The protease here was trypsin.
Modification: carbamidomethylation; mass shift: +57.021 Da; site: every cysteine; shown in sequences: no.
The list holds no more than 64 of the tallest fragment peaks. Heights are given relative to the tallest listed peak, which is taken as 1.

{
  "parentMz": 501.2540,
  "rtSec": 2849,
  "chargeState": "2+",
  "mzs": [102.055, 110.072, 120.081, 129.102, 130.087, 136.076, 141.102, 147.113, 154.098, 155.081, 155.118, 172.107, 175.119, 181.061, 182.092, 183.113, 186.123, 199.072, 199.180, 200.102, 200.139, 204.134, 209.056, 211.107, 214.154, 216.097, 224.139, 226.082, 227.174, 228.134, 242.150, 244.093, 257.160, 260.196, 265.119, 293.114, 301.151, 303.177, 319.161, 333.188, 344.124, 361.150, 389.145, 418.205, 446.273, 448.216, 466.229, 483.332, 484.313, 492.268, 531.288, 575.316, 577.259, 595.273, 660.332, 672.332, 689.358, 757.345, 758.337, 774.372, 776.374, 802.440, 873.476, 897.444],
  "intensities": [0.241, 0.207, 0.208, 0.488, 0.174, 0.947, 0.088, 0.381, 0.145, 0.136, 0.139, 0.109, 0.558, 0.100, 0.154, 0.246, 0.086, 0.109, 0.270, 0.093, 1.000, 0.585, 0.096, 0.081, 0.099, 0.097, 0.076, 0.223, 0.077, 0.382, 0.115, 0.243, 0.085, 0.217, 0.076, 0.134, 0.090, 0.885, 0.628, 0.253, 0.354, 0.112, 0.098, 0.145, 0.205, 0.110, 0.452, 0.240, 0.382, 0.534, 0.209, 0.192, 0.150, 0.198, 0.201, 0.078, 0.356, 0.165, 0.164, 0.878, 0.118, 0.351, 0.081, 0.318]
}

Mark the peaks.
a2	200.139
y2	303.177
y6	774.372
y1	175.119
b2	228.134
imm E	102.055
y4	531.288
y5	660.332
y6-NH3	757.345
y3	418.205
b2-NH3	211.107

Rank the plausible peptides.
NLNELDQR
Reliability: 0.99
Competing matches: none in contention

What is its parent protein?
Cis-retinol/3alpha hydroxysterol short-chain dehydrogenase-like protein (Rdh16f2, Q8K3M1), residues 250 to 257.